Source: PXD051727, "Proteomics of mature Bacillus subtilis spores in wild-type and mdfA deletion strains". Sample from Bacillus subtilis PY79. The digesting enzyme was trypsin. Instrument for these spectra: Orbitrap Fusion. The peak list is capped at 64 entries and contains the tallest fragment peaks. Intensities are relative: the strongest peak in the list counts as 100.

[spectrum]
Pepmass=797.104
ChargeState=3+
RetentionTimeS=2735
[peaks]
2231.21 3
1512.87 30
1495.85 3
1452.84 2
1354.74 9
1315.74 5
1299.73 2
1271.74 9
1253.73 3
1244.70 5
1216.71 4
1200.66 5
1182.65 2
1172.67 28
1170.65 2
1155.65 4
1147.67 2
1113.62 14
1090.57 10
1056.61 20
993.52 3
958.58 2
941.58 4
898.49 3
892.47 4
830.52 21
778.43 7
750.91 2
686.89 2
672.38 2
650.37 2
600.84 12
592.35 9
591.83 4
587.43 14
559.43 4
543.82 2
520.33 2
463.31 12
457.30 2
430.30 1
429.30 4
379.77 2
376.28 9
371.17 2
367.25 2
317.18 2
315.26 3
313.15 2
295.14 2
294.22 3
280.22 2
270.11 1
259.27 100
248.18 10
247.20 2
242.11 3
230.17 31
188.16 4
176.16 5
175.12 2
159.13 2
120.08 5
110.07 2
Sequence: (tmt)-K(tmt)PQEN(deam)GSVPTNWESK(tmt)
Est. probability: 0.99
Alternatives: none in contention
Modified residues: a TMT 6/10/11-plex tag on the N-terminus, a TMT 6/10/11-plex tag on K1, deamidation on N5 and a TMT 6/10/11-plex tag on K15
Chemical formula: C97[13C]12H172N23[15N]3O33
Matched intensity: 42%
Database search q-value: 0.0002
Protein: Trehalose-6-phosphate hydrolase (treA, P39795)
Location: 133-147
Stretches of unproven order: P2-E4, G6-S7
Ions assigned: 230.17: intact tag, 1172.67: a7, 1056.61: b5, 587.43: b1, 600.84: b7^2+, 463.31: y2, 1090.57: y7, 592.35: y3, 376.28: y1, 1271.74: a8, 778.43: y4, 1200.66: b7, 892.47: y5, 941.58: b4, 591.83: b7-H2O^2+, 559.43: a1, 993.52: y6, 294.22: b1^2+, 313.15: internal PTN, 650.37: b8^2+, 1182.65: b7-H2O, 295.14: internal PTN-H2O, 1299.73: b8